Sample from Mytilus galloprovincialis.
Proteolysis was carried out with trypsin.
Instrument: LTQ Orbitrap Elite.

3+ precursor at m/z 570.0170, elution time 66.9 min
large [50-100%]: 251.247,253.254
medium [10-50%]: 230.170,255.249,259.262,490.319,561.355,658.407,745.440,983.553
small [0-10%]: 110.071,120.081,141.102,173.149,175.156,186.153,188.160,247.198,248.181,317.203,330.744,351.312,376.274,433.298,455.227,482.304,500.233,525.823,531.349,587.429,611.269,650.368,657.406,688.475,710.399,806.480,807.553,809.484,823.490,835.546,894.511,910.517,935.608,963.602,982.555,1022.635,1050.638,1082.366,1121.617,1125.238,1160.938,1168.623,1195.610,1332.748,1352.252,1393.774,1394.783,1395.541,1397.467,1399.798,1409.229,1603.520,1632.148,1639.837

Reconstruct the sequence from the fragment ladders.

Precursor neutral mass is 1707.029 Da (m/z 570.0170, charge state 3+).

y fragments, read from the C-terminus, starting with one water and one proton (19.018):
y1 376.274: +357.256 = K(+229.16)
y2 433.298: +57.024 = G
y3 490.319: +57.021 = G
y4 561.355: +71.036 = A
y5 658.407: +97.052 = P
y6 745.440: +87.033 = S
y(n) 1121.617: +376.177 = a gap that this step does not resolve
What remains between the final y ion and the whole peptide (MH+)? 586.42 = K(+229.16) with the terminal +229.16

b-ion series, N-terminus onward, starting at 1.007 (a proton):
b1 587.429: +586.422 = K(+229.16) with the terminal +229.16
b2 688.475: +101.046 = T
b3 835.546: +147.071 = F
b4 963.602: +128.056 = Q
b5 1050.638: +87.036 = S

Record: peptide [+229.1629]-K[+229.1629]TFQSPAGGK[+229.1629], matched; mass 1707.029 Da, calculated.

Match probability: 99%
Ions assigned: 120.081: Imm-F, 230.170: whole tag, 376.274: y_1, 433.298: y_2, 482.304: b_4++, 490.319: y_3, 525.823: b_5++, 561.355: y_4, 587.429: b_1, 658.407: y_5, 688.475: b_2, 745.440: y_6, 807.553: a_3, 835.546: b_3, 935.608: a_4, 963.602: b_4, 1022.635: a_5, 1050.638: b_5, 1121.617: y_9